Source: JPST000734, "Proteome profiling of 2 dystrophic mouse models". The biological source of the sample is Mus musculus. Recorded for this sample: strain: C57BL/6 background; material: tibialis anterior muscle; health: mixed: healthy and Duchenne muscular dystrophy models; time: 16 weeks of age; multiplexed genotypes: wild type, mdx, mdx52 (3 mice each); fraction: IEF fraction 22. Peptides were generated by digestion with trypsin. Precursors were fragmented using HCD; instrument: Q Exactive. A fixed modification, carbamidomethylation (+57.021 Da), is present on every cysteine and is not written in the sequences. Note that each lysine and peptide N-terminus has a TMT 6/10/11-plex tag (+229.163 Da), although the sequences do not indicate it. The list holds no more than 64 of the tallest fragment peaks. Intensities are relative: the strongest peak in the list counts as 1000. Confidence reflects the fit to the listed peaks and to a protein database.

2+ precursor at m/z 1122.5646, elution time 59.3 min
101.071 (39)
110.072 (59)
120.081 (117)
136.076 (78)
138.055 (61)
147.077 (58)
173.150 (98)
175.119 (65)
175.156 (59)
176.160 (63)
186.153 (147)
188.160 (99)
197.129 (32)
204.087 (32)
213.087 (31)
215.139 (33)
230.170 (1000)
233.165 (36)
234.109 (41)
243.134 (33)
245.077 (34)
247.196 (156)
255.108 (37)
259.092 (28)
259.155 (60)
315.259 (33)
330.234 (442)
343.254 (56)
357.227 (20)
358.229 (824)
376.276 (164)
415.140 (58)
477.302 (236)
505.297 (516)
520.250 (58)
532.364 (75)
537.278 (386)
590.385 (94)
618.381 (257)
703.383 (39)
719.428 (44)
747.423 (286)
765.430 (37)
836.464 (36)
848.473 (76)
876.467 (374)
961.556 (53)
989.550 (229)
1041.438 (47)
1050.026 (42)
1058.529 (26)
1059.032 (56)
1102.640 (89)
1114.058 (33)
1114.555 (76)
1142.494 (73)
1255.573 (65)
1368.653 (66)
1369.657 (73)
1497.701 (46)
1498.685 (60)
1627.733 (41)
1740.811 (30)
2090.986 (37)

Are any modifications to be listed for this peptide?
None.

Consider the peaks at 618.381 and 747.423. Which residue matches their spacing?
The difference is 129.042, which corresponds to glutamate (E), residue mass 129.043.

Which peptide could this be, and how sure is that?
QFLEELLTTQCDRFSQ
P(correct): 0.99
Runners-up: none

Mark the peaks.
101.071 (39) imm Q
110.072 (59) unassigned
120.081 (117) imm F
136.076 (78) unassigned
138.055 (61) unassigned
147.077 (58) y1
173.150 (98) unassigned
175.119 (65) unassigned
175.156 (59) unassigned
176.160 (63) unassigned
186.153 (147) unassigned
188.160 (99) unassigned
197.129 (32) int. LT-H2O
204.087 (32) unassigned
213.087 (31) unassigned
215.139 (33) int. LT
230.170 (1000) whole tag
233.165 (36) unassigned
234.109 (41) y2
243.134 (33) int. LE
245.077 (34) unassigned
247.196 (156) unassigned
255.108 (37) unassigned
259.092 (28) int. EE
259.155 (60) unassigned
315.259 (33) unassigned
330.234 (442) a1
343.254 (56) unassigned
357.227 (20) unassigned
358.229 (824) b1
376.276 (164) unassigned
415.140 (58) unassigned
477.302 (236) a2
505.297 (516) b2
520.250 (58) y4-NH3
532.364 (75) unassigned
537.278 (386) y4
590.385 (94) a3
618.381 (257) b3
703.383 (39) unassigned
719.428 (44) a4
747.423 (286) b4
765.430 (37) unassigned
836.464 (36) unassigned
848.473 (76) a5
876.467 (374) b5
961.556 (53) a6
989.550 (229) b6
1041.438 (47) y8
1050.026 (42) unassigned
1058.529 (26) unassigned
1059.032 (56) unassigned
1102.640 (89) b7
1114.058 (33) p-NH3++
1114.555 (76) p-NH3++ 13C
1142.494 (73) y9
1255.573 (65) y10
1368.653 (66) y11
1369.657 (73) y11 13C
1497.701 (46) y12
1498.685 (60) unassigned
1627.733 (41) unassigned
1740.811 (30) unassigned
2090.986 (37) unassigned

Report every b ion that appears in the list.
b1, b2, b3, b4, b5, b6 and b7.

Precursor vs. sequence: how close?
Taking 1122.5620 as the calculated m/z, the error equals +2.3 ppm.